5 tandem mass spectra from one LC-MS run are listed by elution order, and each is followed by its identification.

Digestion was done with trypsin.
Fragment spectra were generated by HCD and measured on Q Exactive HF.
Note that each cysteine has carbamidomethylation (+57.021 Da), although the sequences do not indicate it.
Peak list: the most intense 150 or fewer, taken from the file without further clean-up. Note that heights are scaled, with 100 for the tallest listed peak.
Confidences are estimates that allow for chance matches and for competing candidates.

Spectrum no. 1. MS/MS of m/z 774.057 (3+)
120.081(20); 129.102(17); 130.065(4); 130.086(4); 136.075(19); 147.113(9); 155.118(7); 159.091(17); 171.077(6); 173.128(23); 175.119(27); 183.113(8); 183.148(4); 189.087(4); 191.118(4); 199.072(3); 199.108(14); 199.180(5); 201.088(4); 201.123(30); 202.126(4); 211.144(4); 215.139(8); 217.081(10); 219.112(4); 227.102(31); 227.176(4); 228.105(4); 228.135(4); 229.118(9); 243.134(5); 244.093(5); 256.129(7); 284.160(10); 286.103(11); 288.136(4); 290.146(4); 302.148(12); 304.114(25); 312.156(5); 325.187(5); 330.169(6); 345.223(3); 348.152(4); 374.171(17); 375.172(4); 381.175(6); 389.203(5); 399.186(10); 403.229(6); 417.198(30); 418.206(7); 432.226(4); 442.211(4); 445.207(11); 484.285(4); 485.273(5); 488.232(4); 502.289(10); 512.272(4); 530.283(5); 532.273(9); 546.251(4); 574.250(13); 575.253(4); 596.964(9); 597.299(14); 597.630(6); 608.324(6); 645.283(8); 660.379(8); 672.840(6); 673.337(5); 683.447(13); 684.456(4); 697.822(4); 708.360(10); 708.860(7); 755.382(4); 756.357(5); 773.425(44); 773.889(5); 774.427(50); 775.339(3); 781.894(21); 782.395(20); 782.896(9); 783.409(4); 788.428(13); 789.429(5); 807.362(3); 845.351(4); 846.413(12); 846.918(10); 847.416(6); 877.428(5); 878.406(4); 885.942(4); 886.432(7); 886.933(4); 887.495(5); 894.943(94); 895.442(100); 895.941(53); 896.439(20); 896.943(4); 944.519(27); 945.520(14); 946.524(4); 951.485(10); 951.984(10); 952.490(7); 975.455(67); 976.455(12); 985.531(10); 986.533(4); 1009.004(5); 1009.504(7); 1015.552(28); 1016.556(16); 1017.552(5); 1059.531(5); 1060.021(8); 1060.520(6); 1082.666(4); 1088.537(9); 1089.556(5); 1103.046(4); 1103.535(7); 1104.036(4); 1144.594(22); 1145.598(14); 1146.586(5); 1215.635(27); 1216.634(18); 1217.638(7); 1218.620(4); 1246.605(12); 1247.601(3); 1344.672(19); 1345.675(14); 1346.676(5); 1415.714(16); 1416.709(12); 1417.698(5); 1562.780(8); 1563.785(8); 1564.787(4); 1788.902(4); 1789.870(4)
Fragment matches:
175.119: y1
290.146: y2
403.229: y3
532.273: y4
788.428: y6
887.495: y7
944.519: y8
1015.552: y9
1144.594: y10
1215.635: y11
608.324: y11(2+)
1344.672: y12
672.840: y12(2+)
1415.714: y13
708.360: y13(2+)
1562.780: y14
781.894: y14(2+)
846.413: y15(2+)
1788.902: y16
894.943: y16(2+)
951.485: y17(2+)
1009.004: y18(2+)
1059.531: y19(2+)
1103.046: y20(2+)
201.123: b2
417.198: b4
530.283: b5
1103.535: b10
885.942: y16-18(2+)
886.432: y16-17(2+)
183.113: b2-18
284.160: b3-18
399.186: b4-18
512.272: b5-18
173.128: a2
389.203: a4
502.289: a5
171.077: ST-18 internal
183.148: LP-28 internal
189.087: ST internal
191.118: FA-28 internal
199.072: TD-18 internal
199.108: PE-28 internal
201.088: AE internal
211.144: LP internal
215.139: EI-28 internal
217.081: TD internal
219.112: FA internal
227.102: PE internal
228.135: VQ internal
229.118: DL internal
243.134: EI internal
286.103: STD-18 internal
304.114: STD internal
312.156: TDL-18 internal
330.169: TDL internal
374.171: PEF internal
445.207: PEFA internal
485.273: VQKE internal
574.250: PEFAE internal
120.081: imm(F)
202.126: b2 13C
228.105: PE internal 13C
375.172: PEF internal 13C
575.253: PEFAE internal 13C
673.337: y12(2+) 13C
708.860: y13(2+) 13C
782.395: y14(2+) 13C
782.896: y14(2+) 13C2
789.429: y6 13C
846.918: y15(2+) 13C
847.416: y15(2+) 13C2
886.933: y16-17(2+) 13C
895.442: y16(2+) 13C
895.941: y16(2+) 13C2
896.439: y16(2+) 13C3
945.520: y8 13C
946.524: y8 13C2
951.984: y17(2+) 13C
952.490: y17(2+) 13C2
1009.504: y18(2+) 13C
1016.556: y9 13C
1017.552: y9 13C2
1145.598: y10 13C
1216.634: y11 13C
1217.638: y11 13C2
1345.675: y12 13C
1346.676: y12 13C2
1416.709: y13 13C
1563.785: y14 13C
1564.787: y14 13C2
Possible identities:
1. LSTDLPEFAEAEAGVQKEIDR isolated at M+2: confident, 99%
Modifications: none | Theoretical neutral mass: 2317.1438 Da

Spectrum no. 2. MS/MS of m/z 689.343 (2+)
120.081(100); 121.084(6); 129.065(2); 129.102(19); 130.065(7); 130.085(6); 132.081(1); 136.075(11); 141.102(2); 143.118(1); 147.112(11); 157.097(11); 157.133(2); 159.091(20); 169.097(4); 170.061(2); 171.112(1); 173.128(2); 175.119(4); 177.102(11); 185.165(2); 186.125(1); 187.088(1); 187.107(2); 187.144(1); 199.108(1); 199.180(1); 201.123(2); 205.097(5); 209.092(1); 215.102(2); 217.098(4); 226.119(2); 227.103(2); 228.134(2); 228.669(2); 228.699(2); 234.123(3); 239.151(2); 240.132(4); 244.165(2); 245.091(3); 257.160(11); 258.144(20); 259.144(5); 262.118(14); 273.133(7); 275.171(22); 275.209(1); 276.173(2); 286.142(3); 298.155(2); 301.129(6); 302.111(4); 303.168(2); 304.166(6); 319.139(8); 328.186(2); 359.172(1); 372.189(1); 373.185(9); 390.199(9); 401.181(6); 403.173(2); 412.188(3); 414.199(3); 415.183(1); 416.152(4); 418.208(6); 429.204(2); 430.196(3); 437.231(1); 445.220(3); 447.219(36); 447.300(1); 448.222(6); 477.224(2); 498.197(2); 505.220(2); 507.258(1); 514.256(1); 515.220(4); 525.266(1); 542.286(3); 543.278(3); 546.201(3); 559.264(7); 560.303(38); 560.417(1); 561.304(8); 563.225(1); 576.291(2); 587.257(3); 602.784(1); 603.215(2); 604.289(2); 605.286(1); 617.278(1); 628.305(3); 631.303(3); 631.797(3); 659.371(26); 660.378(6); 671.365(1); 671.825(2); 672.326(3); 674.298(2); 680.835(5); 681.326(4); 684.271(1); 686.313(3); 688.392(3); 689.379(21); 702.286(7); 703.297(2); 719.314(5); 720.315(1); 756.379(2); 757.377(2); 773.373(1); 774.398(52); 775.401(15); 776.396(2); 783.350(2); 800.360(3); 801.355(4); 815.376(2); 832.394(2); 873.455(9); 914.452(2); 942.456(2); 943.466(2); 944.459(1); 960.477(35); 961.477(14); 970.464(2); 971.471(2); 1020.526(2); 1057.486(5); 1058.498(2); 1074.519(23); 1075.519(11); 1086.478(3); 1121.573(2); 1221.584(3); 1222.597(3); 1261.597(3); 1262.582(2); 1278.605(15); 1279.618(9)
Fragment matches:
147.112: y1
275.171: y2
390.199: y3
447.219: y4
560.303: y5
659.371: y6
774.398: y7
960.477: y8
1074.519: y9
1221.584: y10
1278.605: y11
157.097: b2
304.166: b3
418.208: b4
604.289: b5
719.314: b6
130.085: y1-17
257.160: y2-18
258.144: y2-17
372.189: y3-18
430.196: y4-17
543.278: y5-17
757.377: y7-17
1057.486: y9-17
602.784: y10-17(2+)
401.181: b4-17
587.257: b5-17
702.286: b6-17
801.355: b7-17
1086.478: b10-17
129.102: a2
576.291: a5
680.835: parent-17(2+)
143.118: LG-28 internal
171.112: LG internal
177.102: GF-28 internal
187.107: DV-28 internal
205.097: GF internal
215.102: DV internal
234.123: FN-28 internal
262.118: FN internal
273.133: NW-28 internal
286.142: LGN[Deamidated] internal
301.129: NW internal
302.111: WD internal
319.139: GFN internal
328.186: DVL internal
414.199: LGN[Deamidated]Q internal
505.220: GFNW internal
515.220: NWDV internal
563.225: FNWD internal
120.081: imm(F)
159.091: imm(W)
121.084: imm(F) 13C
276.173: y2 13C
448.222: y4 13C
561.304: y5 13C
660.378: y6 13C
720.315: b6 13C
775.401: y7 13C
961.477: y8 13C
1058.498: y9-17 13C
1075.519: y9 13C
1222.597: y10 13C
1279.618: y11 13C
Possible identities:
1. VGFNWDVLGN[Deamidated]QK: confident, 99%
Modifications: deamidation on N10 | Theoretical neutral mass: 1376.6725 Da

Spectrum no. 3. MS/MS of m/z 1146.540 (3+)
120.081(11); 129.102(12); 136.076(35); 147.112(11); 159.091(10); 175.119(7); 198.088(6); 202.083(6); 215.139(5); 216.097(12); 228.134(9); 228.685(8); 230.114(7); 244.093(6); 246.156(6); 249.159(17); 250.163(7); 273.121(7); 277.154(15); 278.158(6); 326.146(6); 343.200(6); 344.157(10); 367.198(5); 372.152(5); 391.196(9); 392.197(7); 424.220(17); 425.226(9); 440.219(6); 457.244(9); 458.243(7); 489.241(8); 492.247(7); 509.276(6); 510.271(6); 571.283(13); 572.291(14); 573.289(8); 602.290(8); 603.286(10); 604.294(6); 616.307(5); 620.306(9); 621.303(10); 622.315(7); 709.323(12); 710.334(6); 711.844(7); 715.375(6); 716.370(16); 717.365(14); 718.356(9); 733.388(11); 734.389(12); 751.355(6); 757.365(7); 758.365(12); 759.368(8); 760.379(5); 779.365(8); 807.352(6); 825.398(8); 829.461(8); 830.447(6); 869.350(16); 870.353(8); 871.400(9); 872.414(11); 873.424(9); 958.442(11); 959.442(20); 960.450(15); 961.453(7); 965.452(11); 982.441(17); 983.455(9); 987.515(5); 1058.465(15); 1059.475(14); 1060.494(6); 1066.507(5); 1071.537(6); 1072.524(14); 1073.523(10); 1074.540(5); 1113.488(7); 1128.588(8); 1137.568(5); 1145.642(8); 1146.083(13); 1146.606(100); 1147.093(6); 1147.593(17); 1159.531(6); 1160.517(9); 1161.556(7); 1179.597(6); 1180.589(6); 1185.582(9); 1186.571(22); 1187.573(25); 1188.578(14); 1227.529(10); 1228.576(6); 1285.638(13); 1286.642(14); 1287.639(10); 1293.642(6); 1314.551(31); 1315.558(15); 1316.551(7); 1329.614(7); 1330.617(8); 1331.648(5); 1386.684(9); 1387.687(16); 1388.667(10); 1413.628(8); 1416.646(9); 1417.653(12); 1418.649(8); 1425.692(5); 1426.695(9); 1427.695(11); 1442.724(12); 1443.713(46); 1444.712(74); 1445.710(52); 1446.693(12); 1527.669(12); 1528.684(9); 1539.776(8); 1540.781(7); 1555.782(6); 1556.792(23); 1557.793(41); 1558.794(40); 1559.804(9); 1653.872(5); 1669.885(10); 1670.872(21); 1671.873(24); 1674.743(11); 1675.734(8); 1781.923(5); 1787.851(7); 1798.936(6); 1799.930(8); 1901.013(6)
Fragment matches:
175.119: y1
246.156: y2
489.241: y4
709.323: y6
869.350: y7
982.441: y8
1113.488: y9
1227.529: y10
1314.551: y11
1413.628: y12
1527.669: y13
1674.743: y14
1787.851: y15
1329.614: y22(2+)
616.307: b6
779.365: b7
965.452: b8
1066.507: b9
1179.597: b10
1293.642: b11
711.844: b12(2+)
825.398: b14(2+)
1161.556: b10-18
372.152: NEQ internal
120.081: imm(F)
136.076: imm(Y)
159.091: imm(W)
870.353: y7 13C
1315.558: y11 13C
1316.551: y11 13C2
1528.684: y13 13C
1675.734: y14 13C
Possible identities:
1. STNANKYWTLNEQVLFNVSNMLCGYNEAR isolated at M+1: confident, 99%
Modifications: only the fixed ones | Theoretical neutral mass: 3435.5976 Da

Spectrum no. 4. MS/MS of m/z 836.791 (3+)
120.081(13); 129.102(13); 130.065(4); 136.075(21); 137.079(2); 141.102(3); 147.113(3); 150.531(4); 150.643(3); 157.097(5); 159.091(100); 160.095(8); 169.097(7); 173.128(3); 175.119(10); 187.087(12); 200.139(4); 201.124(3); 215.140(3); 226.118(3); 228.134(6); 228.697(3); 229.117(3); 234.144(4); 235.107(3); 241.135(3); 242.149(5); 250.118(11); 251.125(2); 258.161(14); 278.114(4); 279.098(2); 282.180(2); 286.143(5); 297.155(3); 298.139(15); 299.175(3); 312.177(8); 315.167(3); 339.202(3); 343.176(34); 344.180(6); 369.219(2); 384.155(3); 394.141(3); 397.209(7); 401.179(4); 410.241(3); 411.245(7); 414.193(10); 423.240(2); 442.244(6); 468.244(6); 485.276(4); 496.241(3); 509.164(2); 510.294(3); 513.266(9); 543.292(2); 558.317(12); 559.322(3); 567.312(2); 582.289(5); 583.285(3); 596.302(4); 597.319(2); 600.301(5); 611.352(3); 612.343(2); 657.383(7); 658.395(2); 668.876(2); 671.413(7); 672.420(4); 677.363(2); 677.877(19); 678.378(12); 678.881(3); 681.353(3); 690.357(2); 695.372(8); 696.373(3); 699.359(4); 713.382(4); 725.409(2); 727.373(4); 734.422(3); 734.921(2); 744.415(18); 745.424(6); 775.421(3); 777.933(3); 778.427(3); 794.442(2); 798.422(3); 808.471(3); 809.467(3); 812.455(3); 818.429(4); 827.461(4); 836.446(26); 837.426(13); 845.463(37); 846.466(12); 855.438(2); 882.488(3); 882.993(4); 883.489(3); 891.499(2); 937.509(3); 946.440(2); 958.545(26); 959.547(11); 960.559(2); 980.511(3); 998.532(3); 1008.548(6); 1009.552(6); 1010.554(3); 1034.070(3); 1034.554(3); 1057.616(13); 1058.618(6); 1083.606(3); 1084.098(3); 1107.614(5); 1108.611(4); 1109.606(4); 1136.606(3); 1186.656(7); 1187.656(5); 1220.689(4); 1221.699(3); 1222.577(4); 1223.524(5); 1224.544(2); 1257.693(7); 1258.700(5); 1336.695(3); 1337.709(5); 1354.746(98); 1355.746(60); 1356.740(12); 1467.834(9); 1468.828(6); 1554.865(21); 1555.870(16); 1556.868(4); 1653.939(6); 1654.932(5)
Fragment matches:
175.119: y1
312.177: y2
411.245: y3
558.317: y4
657.383: y5
744.415: y6
845.463: y7
958.545: y8
1057.616: y9
1186.656: y10
1257.693: y11
1354.746: y12
677.877: y12(2+)
1467.834: y13
734.422: y13(2+)
1554.865: y14
777.933: y14(2+)
1653.939: y15
827.461: y15(2+)
891.499: y16(2+)
1034.070: y19(2+)
1083.606: y20(2+)
157.097: b2
343.176: b3
442.244: b4
727.373: b7
855.438: b8
1337.709: y12-17
668.876: y12-18(2+)
725.409: y13-18(2+)
882.488: y16-18(2+)
1136.606: b11-18
129.102: a2
141.102: PA-28 internal
169.097: PA internal
173.128: SL-28 internal
200.139: QV-28 internal
201.124: SL internal
215.140: LT internal
228.134: QV internal
229.117: EV internal
242.149: LQ internal
282.180: LPA internal
297.155: QVS-18 internal
298.139: PAE internal
315.167: QVS internal
397.209: PAEV internal
401.179: WVN[Deamidated] internal
510.294: PAEVL internal
120.081: imm(F)
159.091: imm(W)
160.095: imm(W) 13C
344.180: b3 13C
559.322: y4 13C
678.378: y12(2+) 13C
678.881: y12(2+) 13C2
734.921: y13(2+) 13C
745.424: y6 13C
846.466: y7 13C
882.993: y16-18(2+) 13C
883.489: y16-18(2+) 13C2
959.547: y8 13C
1058.618: y9 13C
1187.656: y10 13C
1258.700: y11 13C
1355.746: y12 13C
1356.740: y12 13C2
1468.828: y13 13C
1555.870: y14 13C
1556.868: y14 13C2
1654.932: y15 13C
Possible identities:
1. GVWVN[Deamidated]GLQVSLPAEVLTSVFVHR: probable, 95%
Modifications: deamidation on N5 | Theoretical neutral mass: 2507.3536 Da

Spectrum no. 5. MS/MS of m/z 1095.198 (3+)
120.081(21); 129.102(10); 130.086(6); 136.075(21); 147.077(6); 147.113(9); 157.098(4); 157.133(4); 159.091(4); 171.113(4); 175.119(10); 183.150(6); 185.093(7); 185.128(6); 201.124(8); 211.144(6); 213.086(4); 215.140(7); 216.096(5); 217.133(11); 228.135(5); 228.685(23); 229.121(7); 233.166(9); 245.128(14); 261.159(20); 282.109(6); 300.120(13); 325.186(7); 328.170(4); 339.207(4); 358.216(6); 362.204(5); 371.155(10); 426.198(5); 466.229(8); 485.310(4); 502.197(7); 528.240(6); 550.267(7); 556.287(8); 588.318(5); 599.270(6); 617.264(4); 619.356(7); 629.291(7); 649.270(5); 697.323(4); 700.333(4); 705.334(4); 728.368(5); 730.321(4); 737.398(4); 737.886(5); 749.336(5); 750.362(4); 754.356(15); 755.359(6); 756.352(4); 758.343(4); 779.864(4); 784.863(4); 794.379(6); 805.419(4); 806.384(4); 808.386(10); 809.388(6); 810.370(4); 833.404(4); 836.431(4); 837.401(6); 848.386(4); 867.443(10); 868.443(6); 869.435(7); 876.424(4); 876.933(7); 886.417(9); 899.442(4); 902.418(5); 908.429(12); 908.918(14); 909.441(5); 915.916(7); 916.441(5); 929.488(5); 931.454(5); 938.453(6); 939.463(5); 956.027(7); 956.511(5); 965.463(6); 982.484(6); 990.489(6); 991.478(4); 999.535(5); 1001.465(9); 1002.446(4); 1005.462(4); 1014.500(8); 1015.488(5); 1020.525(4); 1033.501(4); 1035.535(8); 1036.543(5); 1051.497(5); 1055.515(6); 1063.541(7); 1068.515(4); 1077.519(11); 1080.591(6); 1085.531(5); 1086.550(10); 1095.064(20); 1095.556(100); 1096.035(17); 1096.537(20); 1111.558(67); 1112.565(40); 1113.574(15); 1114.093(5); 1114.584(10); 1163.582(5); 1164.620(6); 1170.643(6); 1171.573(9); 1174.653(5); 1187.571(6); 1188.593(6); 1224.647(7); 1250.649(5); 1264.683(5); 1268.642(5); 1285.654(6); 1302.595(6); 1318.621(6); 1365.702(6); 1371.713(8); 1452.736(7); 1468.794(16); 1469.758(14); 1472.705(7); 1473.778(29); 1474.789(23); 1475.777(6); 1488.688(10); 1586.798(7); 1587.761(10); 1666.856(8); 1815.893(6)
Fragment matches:
147.113: y1
362.204: y3
550.267: y5
697.323: y6
754.356: y7
867.443: y8
1014.500: y9
1111.558: y10
556.287: y10(2+)
1224.647: y11
1371.713: y12
1468.794: y13
990.489: y18(2+)
229.121: b2
528.240: b5
599.270: b6
730.321: b7
129.102: y1-18
130.086: y1-17
805.419: y15-17(2+)
1268.642: y23-17(2+)
1077.519: b20-18(2+)
201.124: a2
282.109: DPS-18 internal
300.120: DPS internal
358.216: PFI internal
371.155: PSDA internal
502.197: PSDAM internal
649.270: PSDAMF internal
120.081: imm(F)
755.359: y7 13C
868.443: y8 13C
1112.565: y10 13C
1113.574: y10 13C2
1114.584: y10 13C3
Possible identities:
1. LDPSDAMFVDVIHTDSAPFIPFLGFGMSQK isolated at M+1: probable, 90%
Modifications: none | Theoretical neutral mass: 3281.5777 Da